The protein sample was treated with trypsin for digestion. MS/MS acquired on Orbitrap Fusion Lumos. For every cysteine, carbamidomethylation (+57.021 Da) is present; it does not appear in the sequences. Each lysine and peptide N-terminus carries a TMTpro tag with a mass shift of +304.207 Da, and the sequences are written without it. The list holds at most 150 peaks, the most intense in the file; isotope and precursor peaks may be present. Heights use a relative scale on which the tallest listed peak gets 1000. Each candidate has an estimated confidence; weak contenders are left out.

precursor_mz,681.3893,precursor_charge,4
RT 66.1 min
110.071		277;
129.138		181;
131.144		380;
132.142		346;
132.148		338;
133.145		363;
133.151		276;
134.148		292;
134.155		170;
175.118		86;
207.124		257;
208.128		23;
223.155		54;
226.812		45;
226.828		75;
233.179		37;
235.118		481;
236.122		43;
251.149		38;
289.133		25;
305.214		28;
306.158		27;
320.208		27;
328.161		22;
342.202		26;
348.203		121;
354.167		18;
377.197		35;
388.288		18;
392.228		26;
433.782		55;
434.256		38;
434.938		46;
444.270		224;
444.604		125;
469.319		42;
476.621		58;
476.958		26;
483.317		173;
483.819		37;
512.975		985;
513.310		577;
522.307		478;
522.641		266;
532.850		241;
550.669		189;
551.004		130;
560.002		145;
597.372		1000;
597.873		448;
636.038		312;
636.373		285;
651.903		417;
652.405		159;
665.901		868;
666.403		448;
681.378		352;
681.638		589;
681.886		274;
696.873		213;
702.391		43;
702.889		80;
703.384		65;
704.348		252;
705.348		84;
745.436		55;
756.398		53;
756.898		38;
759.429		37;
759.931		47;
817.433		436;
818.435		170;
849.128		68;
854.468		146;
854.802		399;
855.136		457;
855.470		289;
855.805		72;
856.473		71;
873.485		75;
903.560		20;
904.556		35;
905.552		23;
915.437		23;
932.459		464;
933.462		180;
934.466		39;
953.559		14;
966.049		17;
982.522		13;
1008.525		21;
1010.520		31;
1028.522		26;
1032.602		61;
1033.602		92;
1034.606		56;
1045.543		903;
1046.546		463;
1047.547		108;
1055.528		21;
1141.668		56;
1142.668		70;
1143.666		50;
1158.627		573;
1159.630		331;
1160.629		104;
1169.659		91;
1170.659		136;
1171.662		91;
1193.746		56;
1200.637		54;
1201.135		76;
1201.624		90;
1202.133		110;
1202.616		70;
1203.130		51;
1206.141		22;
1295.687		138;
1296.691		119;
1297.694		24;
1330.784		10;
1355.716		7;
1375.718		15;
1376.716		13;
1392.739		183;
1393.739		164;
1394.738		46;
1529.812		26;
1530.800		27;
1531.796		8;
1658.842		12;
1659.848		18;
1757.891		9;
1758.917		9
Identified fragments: 110.071 [imm. H], 129.138 [tag reporter], 131.144 [tag reporter], 132.142 [tag reporter], 132.148 [tag reporter], 133.145 [tag reporter], 133.151 [tag reporter], 134.148 [tag reporter], 134.155 [tag reporter], 175.118 [y1], 207.124 [internal HP-CO], 208.128 [internal HP-CO 13C], 223.155 [internal HI-CO], 235.118 [internal HP], 236.122 [internal HP 13C], 251.149 [internal HI], 289.133 [y2-NH3], 305.214 [whole tag], 306.158 [y2], 328.161 [internal AQQ], 342.202 [internal ILD], 348.203 [internal PHI], 377.197 [y3], 433.782 [b2++], 434.256 [b1], 444.270 [b6+++], 444.604 [b6+++ 13C], 476.621 [b7+++], 476.958 [b7+++ 13C], 483.317 [b3++], 483.819 [b3++ 13C], 522.307 [b8+++], 522.641 [b8+++ 13C], 532.850 [b4++], 560.002 [b9+++], 597.372 [b5++], 597.873 [b5++ 13C], 636.038 [b11+++], 636.373 [b11+++ 13C], 665.901 [b6++], 666.403 [b6++ 13C], 696.873 [y12++], 704.348 [y6], 705.348 [y6 13C], 756.398 [y13-H2O++], 756.898 [y13-H2O++ 13C], 817.433 [y7], 818.435 [y7 13C], 915.437 [y8-NH3], 932.459 [y8], 933.462 [y8 13C], 934.466 [y8 13C2], 953.559 [b11++], 1028.522 [y9-NH3], 1045.543 [y9], 1046.546 [y9 13C], 1047.547 [y9 13C2], 1158.627 [y10], 1159.630 [y10 13C], 1160.629 [y10 13C2], 1193.746 [b5], 1295.687 [y11], 1296.691 [y11 13C], 1297.694 [y11 13C2], 1330.784 [b6], 1375.718 [y12-NH3], 1376.716 [y12-NH3 13C], 1392.739 [y12], 1393.739 [y12 13C], 1394.738 [y12 13C2], 1658.842 [y14], 1659.848 [y14 13C]
Likeliest peptide: EKVVEHPHILDIAQQAMR, 99%
Modified residues: only the fixed ones
Theoretical neutral mass: 2721.5245 Da
Error: +1.3 ppm
Bonds covered: 15 of 17
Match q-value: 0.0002
Neutral mass: 2721.528 Da